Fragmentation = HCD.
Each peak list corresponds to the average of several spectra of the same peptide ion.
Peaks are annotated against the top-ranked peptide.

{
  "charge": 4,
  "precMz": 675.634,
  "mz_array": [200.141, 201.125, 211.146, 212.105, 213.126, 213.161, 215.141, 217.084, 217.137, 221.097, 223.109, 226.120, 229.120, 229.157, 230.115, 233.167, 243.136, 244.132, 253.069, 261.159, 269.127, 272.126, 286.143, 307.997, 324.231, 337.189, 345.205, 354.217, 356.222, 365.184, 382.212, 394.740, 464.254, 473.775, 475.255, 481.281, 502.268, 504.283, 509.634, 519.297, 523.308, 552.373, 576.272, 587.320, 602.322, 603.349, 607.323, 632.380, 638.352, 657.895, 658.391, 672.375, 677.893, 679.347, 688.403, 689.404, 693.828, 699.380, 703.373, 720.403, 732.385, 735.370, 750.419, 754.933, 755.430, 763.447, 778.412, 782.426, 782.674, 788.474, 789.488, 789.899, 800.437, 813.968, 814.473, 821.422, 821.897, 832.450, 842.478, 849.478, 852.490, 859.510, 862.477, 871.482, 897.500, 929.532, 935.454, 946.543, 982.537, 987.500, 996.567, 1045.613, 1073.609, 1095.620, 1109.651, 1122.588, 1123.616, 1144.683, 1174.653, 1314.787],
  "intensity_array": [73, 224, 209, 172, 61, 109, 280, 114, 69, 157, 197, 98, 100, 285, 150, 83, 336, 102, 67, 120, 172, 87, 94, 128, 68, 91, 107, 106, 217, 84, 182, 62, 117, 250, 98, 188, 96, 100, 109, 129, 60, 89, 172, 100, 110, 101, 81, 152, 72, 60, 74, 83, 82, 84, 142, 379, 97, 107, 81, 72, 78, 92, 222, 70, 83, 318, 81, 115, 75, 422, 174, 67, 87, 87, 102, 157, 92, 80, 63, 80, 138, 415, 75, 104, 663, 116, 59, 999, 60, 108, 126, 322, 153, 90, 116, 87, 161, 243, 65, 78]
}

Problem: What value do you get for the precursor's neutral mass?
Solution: Mass (neutral) 2698.507 Da, computed as (m/z − 1.00728) × 4.

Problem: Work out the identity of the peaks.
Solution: 261.159: y2, 475.255: y4, 603.349: y5, 750.419: y6, 849.478: y7, 946.543: y8, 473.775: y8^2+, 1045.613: y9, 523.308: y9^2+, 1144.683: y10, 1314.787: y12, 657.895: y12^2+, 763.447: y14^2+, 813.968: y15^2+, 871.482: y16^2+, 519.297: b4, 632.380: b5, 689.404: b6, 345.205: b6^2+, 788.474: b7, 394.740: b7^2+, 859.510: b8, 1073.609: b10, 1174.653: b11, 244.132: y2-NH3, 754.933: y14-NH3^2+, 862.477: y16-H2O^2+, 502.268: b4-NH3, 672.375: b6-NH3, 842.478: b8-NH3, 212.105: PN internal, 213.161: LV internal, 217.084: DT internal, 269.127: PNG internal, 286.143: AVD internal, 382.212: PNGL internal, 481.281: PNGLV internal, 504.283: YINI internal, 587.320: PVFKD internal, 658.391: y12^2+ isotope, 755.430: y14-NH3^2+ isotope, 789.488: b7 isotope, 814.473: y15^2+ isotope

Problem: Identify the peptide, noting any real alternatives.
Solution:
1. KYINIGVAVDTPNGLVVPVFKDVNK 0.99

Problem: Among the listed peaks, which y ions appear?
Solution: y2, y4, y5, y6, y7, y8, y9, y10, y12, y14, y15 and y16.

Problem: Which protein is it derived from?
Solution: Dihydrolipoyllysine-residue acetyltransferase component of pyruvate dehydrogenase complex (aceF, P06959), residues 492 to 516.

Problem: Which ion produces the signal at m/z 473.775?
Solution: m/z 473.775 is y8^2+: the last 8 residues (PVFKDVNK), charge 2+.

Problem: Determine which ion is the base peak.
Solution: Peak m/z 946.543 -> y8: the last 8 residues (PVFKDVNK), charge 1+.